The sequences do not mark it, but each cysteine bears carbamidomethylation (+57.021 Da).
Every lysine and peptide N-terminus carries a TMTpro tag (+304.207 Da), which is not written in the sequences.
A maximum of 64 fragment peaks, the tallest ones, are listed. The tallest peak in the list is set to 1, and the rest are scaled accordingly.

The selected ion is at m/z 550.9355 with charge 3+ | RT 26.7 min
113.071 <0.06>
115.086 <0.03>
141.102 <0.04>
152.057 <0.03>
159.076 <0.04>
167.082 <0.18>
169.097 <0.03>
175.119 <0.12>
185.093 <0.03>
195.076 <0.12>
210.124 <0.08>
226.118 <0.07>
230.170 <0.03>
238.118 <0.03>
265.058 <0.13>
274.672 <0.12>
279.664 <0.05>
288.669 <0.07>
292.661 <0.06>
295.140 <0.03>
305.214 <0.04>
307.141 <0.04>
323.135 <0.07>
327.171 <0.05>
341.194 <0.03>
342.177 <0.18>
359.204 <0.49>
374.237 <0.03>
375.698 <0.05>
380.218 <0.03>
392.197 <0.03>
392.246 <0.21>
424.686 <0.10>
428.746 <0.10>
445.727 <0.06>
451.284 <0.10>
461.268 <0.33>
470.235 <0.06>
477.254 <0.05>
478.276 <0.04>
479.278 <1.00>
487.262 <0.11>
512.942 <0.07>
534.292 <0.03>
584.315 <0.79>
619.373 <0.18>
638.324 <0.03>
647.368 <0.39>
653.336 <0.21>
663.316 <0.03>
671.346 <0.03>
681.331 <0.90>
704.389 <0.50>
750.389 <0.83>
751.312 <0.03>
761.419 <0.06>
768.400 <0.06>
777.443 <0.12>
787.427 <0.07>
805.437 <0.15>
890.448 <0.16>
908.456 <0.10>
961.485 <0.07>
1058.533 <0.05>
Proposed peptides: {"SENPTGPTEGSDR": "90%"}
Modifications: only the fixed ones
Chemical formula: C60[13C]7H108N18[15N]2O28
Error: +1.8 ppm
Share of listed intensity explained: 6%
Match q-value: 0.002
From protein: Lysophosphatidic acid receptor 1 (LPAR1, Q92633)
Measured neutral mass: 1649.785 Da
Order not fixed by the main ion series: E2-G6, P7-D12
Peak annotations: [(175.119, "y1"), (305.214, "tag ion"), (392.246, "b1"), (890.448, "b6")]

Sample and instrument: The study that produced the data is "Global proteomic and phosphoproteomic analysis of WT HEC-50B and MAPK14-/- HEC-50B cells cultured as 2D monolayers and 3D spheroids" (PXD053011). Species sampled: Homo sapiens. Recorded for this sample: strain: HEC-50B; material: cells; time: 12 days culture; extract: phosphopeptides (Fe-NTA enrichment); mixed conditions: wild type and MAPK14 knockout, 2D monolayer and 3D spheroid; fraction: 1. Digested with trypsin. Precursors were fragmented using HCD; instrument: Orbitrap Exploris 480.